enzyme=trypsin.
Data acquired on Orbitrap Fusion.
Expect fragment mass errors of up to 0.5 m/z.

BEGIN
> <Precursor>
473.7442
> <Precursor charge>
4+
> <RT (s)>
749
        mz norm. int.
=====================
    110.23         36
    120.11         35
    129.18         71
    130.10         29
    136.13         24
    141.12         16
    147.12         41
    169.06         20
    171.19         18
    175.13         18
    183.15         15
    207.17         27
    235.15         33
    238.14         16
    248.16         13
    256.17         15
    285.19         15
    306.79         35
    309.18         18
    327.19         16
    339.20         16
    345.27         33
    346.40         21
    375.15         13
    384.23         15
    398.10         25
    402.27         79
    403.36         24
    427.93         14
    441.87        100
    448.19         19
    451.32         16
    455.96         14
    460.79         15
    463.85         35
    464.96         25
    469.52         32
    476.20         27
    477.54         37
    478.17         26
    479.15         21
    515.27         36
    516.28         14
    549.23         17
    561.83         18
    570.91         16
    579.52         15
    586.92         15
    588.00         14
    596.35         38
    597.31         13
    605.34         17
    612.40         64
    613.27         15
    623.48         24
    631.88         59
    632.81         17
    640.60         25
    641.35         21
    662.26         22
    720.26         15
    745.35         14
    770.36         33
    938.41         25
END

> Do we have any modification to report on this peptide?
No modification to report.

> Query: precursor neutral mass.
The value is 1890.948 Da, the product of (m/z − 1.00728) and 4.

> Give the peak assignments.
y(4)+ = 402.27; y(1)-H2O+ = 129.18; y(6)+ = 612.40; b(12)-H2O++ = 631.88; y(1)+ = 147.12; b(11)-H2O++ = 596.35; y(5)+ = 515.27; imm(H) = 110.23; imm(F) = 120.11; y(6)++ = 306.79; y(8)+ = 770.36; y(3)+ = 345.27; b(4)+ = 476.20; y(4)+ M+1 = 403.36; a(4)+ = 448.19; b(10)++ = 561.83; b(11)++ = 605.34; y(3)-H2O+ = 327.19; b(3)+ = 339.20; y(6)+ M+1 = 613.27; y(4)-H2O+ = 384.23; y(12)++ = 586.92; b(6)+ = 720.26; y(5)+ M+1 = 516.28; y(2)+ = 248.16

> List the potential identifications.
NSHHPFPHPASAPLGPTK
Estimated probability: 0.99
Alternative assignments: n/a

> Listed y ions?
y1, y2, y3, y4, y5, y6, y8 and y12.

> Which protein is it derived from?
Mediator of RNA polymerase II transcription subunit 17 (MED17, Q9VEC1, Drosophila melanogaster), residues 378 to 395.